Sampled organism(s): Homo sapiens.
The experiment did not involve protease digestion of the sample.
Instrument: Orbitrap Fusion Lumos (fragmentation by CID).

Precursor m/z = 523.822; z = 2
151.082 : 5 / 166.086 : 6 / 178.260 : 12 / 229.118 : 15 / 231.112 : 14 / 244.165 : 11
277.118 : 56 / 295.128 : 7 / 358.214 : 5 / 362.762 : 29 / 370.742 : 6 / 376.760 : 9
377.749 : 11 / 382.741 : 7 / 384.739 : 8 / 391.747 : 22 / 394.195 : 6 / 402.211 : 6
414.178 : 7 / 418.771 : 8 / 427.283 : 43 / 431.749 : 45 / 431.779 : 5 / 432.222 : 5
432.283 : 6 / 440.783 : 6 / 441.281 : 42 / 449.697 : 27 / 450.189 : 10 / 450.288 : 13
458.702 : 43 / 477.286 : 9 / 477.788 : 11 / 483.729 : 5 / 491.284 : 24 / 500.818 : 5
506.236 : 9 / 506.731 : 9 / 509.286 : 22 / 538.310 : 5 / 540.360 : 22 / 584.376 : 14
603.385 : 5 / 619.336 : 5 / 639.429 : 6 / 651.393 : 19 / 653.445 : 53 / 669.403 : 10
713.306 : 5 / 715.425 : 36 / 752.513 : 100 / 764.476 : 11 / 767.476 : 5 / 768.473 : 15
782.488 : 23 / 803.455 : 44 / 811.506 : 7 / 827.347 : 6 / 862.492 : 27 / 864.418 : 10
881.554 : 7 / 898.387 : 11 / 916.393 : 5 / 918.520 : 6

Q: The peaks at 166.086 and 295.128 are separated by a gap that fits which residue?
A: Gap: 129.042 | Match: glutamate (E) | Residue mass: 129.043

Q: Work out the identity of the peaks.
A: y1 +F 166.086; y2 +E 295.128; y3 +V 394.195; b5 540.360; b6 +I 653.445; b7 +V 752.513; b7++ 376.760; b8 +E 881.554; b8++ 441.281; y2-H2O 277.118

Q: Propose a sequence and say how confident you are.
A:
  RAKAIIVEF: 99%

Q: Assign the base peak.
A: That peak, m/z 752.513, is b7: the first 7 residues (RAKAIIV), charge 1+.

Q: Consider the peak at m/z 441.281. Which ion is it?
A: Identity of m/z 441.281: b8++ - the first 8 residues (RAKAIIVE), charge 2+.